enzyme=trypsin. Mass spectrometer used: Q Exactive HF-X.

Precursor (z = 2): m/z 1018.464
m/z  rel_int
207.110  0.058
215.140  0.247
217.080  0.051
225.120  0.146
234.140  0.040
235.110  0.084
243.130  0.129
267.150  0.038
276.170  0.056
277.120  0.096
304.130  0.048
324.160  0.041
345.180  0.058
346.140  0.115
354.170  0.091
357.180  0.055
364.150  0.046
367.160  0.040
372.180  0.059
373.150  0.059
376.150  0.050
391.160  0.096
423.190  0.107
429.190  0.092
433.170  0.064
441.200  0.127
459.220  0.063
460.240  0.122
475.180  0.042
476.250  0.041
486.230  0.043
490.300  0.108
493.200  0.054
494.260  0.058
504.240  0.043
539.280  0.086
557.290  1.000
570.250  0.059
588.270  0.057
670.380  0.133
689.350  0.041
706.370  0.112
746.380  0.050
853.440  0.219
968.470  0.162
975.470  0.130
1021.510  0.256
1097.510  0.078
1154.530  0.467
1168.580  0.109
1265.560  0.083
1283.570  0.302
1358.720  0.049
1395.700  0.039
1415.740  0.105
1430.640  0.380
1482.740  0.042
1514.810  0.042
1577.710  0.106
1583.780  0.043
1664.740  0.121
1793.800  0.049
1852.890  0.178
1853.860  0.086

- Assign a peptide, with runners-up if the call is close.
  EIESFFEGEDFSETLTR, probability 0.99

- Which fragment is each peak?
  215.140	a2
217.080	internal ES
225.120	b2-H2O
243.130	b2
276.170	y2
277.120	internal FE
346.140	internal ESF-H2O
354.170	b3-H2O
364.150	internal ESF
372.180	b3
441.200	b4-H2O
490.300	y4
588.270	b5-H2O
689.350	y6-NH3
706.370	y6
853.440	y7
968.470	y8
1097.510	y9
1154.530	y10
1265.560	y11-H2O
1283.570	y11
1430.640	y12
1577.710	y13
1664.740	y14
1793.800	y15

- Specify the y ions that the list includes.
  y2, y4, y6, y7, y8, y9, y10, y11, y12, y13, y14 and y15.

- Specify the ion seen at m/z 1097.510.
  Assignment for m/z 1097.510: y9, i.e. the last 9 residues (EDFSETLTR), charge 1+.

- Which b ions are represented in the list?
  b2 and b3.

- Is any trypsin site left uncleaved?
  None were missed.